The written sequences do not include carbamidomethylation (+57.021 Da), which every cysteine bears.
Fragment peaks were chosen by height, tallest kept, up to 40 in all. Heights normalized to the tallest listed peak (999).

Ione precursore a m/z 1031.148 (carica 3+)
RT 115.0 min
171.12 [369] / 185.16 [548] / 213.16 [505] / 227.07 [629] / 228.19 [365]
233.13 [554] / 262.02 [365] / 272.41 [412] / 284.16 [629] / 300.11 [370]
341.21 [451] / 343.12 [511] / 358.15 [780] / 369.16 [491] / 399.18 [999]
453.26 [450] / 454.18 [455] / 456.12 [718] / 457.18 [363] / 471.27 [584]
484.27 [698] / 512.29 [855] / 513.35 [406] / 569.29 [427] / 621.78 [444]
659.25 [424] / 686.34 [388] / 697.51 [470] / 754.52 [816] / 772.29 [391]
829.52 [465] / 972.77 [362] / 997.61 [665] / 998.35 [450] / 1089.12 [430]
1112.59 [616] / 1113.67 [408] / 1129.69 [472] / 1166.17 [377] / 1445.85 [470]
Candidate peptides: no confident match

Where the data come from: The protease used was trypsin. Fragmentation was done with HCD. Fragment m/z values are accurate only to about 0.5.